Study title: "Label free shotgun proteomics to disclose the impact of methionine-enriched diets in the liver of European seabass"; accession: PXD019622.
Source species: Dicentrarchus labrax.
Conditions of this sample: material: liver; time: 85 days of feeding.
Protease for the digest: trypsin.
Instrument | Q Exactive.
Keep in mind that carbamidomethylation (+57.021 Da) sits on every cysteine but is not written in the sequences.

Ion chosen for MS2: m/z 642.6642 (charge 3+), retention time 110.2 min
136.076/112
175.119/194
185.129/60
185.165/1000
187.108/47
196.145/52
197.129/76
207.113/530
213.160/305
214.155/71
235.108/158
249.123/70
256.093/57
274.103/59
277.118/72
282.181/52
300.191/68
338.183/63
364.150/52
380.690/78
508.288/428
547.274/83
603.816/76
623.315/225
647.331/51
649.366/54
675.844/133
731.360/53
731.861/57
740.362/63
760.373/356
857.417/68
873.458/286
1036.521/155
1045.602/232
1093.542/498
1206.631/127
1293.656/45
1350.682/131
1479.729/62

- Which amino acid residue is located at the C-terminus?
  R (arginine).

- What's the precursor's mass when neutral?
  It comes to 1924.971 Da, via (m/z − 1.00728) × 3.

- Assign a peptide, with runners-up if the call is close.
  1. LVSFEGSLGYLHN(deam)GLYR 0.99

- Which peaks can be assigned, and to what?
  - y1, 175.119
- y2, 338.183
- y4, 508.288
- y5, 623.315
- y6, 760.373
- y6++, 380.690
- y7, 873.458
- y8, 1036.521
- y9, 1093.542
- y9++, 547.274
- y10, 1206.631
- y10++, 603.816
- y11, 1293.656
- y11++, 647.331
- y12, 1350.682
- y12++, 675.844
- y13, 1479.729
- y13++, 740.362
- y15++, 857.417
- b2, 213.160
- b3, 300.191
- y13-H2O++, 731.360
- b3-H2O, 282.181
- a2, 185.165
- internal VS, 187.108
- internal SF-CO, 207.113
- internal SF, 235.108
- internal FE-CO, 249.123
- internal EGS-H2O, 256.093
- internal EGS, 274.103
- internal FE, 277.118
- internal SFE, 364.150
- Imm-Y, 136.076
- y13-H2O++ isotope, 731.861

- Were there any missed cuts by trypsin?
  No.

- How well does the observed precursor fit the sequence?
  With a calculated m/z of 642.6634, the error comes to +1.3 ppm.

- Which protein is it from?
  Si:ch211-117n7.6 (si:ch211-117n7.7, A0A8C4EJQ0), residues 318 to 334.

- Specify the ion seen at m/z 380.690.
  What appears at m/z 380.690 is y6++, namely the last 6 residues (HNGLYR), charge 2+.